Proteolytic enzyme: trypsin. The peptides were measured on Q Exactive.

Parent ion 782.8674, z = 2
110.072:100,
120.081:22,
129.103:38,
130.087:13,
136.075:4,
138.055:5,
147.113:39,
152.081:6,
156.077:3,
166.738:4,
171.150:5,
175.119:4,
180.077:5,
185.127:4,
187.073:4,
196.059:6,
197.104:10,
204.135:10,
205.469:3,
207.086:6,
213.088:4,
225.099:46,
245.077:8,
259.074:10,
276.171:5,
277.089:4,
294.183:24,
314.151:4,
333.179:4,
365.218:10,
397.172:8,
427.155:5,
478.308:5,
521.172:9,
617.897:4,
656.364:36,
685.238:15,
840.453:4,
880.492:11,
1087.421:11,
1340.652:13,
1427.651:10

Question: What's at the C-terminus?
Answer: Residue: lysine (K).

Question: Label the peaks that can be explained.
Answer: y1 (147.113) | y2 (294.183) | y3 (365.218) | y4 (478.308) | y8 (880.492) | y12 (1340.652) | y13 (1427.651) | b2 (225.099) | b4 (427.155) | b6 (685.238) | b10 (1087.421) | y1-H2O (129.103) | y1-NH3 (130.087) | y2-H2O (276.171) | b2-H2O (207.086) | a2 (197.104) | internal-AL (185.127) | internal-DE (245.077) | imm(H) (110.072) | imm(F) (120.081)

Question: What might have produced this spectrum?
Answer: HSSDEEPFSALAFK (prob. 0.99)

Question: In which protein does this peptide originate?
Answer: Elongation factor G (fusA, P80868), residues 301 to 314.

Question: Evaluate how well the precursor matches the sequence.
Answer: Calc. m/z 782.8675, error -0.2 ppm.

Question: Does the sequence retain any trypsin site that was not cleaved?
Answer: None were missed.